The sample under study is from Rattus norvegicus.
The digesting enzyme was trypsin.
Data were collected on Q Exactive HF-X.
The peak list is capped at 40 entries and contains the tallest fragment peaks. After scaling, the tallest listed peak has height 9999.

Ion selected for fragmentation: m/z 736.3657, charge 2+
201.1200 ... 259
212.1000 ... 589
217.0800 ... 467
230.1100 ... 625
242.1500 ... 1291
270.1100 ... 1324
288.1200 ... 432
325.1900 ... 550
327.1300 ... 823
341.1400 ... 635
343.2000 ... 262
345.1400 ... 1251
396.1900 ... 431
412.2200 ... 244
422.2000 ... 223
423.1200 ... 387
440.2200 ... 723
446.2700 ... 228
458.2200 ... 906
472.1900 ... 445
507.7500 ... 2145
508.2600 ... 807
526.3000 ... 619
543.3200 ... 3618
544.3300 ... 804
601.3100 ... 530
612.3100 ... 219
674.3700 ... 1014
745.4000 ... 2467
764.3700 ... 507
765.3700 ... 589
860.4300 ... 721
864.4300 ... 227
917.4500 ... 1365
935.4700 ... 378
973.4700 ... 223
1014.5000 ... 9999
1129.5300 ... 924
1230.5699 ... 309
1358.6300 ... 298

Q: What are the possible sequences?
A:
#1 IGATDPGDAMPGTIR [0.99]

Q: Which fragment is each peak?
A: 217.0800: internal TD, 242.1500: b(3), 270.1100: internal DPG, 288.1200: internal ATD, 325.1900: b(4)-H2O, 343.2000: b(4), 345.1400: internal GATD, 422.2000: y(8)-NH3^2+, 440.2200: b(5)-H2O, 446.2700: y(4), 458.2200: b(5), 507.7500: y(10)^2+, 526.3000: y(5)-NH3, 543.3200: y(5), 612.3100: b(7), 674.3700: y(6), 745.4000: y(7), 860.4300: y(8), 917.4500: y(9), 1014.5000: y(10), 1129.5300: y(11), 1230.5699: y(12), 1358.6300: y(14)

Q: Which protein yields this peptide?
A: Nucleoside diphosphate kinase (Nme3, A6HCY6), residues 108 to 122.